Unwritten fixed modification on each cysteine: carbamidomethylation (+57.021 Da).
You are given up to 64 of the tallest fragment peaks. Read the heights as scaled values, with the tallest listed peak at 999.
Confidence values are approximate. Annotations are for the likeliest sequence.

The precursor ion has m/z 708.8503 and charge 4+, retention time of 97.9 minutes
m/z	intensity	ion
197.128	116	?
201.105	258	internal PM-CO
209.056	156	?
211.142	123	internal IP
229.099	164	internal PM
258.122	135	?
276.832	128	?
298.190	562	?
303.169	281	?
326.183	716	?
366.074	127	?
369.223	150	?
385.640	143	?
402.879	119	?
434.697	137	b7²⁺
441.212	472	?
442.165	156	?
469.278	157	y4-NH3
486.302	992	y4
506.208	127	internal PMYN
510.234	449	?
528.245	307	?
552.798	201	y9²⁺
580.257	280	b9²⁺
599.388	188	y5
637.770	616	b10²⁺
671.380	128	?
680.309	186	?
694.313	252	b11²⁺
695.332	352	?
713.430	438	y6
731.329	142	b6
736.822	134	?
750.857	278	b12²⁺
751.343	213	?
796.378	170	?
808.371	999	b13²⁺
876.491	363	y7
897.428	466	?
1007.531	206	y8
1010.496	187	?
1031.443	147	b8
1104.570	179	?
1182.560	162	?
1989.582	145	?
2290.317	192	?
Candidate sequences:
#1 GRWEMAHYQDLLDIPMYNIPTIR - confident, 99%
Chemical formula: C128H194N34O35S2 | Monoisotopic mass: 2831.3887 Da | Intensity explained: 48% | Backbone bonds with an ion: 14 of 22 | Taxon: Nitrospira moscoviensis | Measured neutral mass: 2831.372 Da | Order taken from the database: G1-A6, P20-R23

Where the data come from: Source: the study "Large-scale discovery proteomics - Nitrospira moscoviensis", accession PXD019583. In terms of species, the sample is from Nitrospira moscoviensis. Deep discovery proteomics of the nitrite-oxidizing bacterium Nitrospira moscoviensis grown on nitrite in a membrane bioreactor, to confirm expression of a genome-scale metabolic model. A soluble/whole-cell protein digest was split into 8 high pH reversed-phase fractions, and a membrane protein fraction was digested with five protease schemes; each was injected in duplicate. The digesting enzyme was trypsin. The peptides were measured on Q Exactive.